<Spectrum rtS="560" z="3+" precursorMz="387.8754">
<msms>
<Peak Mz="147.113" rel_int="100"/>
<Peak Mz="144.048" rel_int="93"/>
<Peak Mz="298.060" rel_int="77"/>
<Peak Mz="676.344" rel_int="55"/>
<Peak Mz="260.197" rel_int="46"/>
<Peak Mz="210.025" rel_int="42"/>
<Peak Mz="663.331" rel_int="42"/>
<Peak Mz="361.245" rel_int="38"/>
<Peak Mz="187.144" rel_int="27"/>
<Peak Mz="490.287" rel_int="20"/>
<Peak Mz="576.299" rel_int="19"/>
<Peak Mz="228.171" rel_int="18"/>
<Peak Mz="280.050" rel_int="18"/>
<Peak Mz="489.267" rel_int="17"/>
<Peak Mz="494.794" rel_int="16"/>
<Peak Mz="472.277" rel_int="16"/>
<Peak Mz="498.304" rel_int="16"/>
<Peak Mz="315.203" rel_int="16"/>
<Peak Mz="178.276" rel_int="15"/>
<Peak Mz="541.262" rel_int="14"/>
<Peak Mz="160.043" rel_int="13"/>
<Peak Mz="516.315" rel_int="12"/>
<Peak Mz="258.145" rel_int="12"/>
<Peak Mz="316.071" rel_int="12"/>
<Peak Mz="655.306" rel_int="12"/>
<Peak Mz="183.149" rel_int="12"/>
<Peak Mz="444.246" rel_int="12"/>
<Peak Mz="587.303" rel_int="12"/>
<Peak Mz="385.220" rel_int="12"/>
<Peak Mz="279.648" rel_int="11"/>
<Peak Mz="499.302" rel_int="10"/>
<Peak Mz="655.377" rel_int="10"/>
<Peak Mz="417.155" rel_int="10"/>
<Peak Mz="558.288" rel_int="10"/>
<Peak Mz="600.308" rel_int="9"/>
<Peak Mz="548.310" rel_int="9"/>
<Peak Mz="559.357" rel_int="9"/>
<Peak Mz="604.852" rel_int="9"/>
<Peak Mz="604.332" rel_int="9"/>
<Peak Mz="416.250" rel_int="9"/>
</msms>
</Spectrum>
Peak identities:
147.113: y1
260.197: y2
361.245: y3
490.287: y4
604.332: y5
228.171: b2
315.203: b3
444.246: b4
558.288: b5
279.648: b5 2+
472.277: y4-H2O
587.303: y5-NH3
541.262: b5-NH3
655.306: b6-NH3
416.250: a4
First choice: KVSENNETIK, high
Elemental formula: C48H84N14O19; Mass error: +0.6 ppm; Cleavages seen: 8 of 9; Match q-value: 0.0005; From protein: NK-tumor recognition protein (NKTR, P30414); Protein's organism: Homo sapiens; Neutral mass: 1160.604 Da

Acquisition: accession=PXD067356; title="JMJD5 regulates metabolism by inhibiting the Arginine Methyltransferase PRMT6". Species in the dataset: Homo sapiens and Mus musculus. Conditions of this sample: genotype: JMJD5 catalytically dead mutant. enzyme=trypsin. Instrument used: Orbitrap Fusion Lumos. Fragmentation used: HCD.